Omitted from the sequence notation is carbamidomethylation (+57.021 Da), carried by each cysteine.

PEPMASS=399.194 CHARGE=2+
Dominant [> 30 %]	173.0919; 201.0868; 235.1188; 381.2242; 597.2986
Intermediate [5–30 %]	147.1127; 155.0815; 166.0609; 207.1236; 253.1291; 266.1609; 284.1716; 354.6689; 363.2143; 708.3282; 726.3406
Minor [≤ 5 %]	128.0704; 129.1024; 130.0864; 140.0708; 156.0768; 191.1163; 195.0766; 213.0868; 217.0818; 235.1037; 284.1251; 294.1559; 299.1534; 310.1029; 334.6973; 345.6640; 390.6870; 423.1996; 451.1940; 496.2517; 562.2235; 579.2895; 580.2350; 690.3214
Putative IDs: {"AETDPHK": "99%"}
Elemental formula: C33H52N10O13; Backbone bonds with an ion: 6 of 6; Precursor neutral mass: 796.373 Da; Peptide ends: one end was not made by the enzyme; Order not fixed by the main ion series: none
Peak assignments: 129.1024: y1-H2O, 130.0864: y1-NH3, 147.1127: y1, 173.0919: a2, 201.0868: b2, 207.1236: int. PH-CO, 213.0868: int. DP, 217.0818: int. TD, 235.1188: int. PH, 266.1609: y2-H2O, 284.1251: b3-H2O, 284.1716: y2, 299.1534: y5²⁺, 354.6689: y6-H2O²⁺, 363.2143: y3-H2O, 381.2242: y3, 451.1940: int. TDPH, 496.2517: y4, 579.2895: y5-H2O, 597.2986: y5, 708.3282: y6-H2O, 726.3406: y6

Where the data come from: The peptides result from digestion with trypsin. Instrument and fragmentation method: Orbitrap Exploris 480, HCD.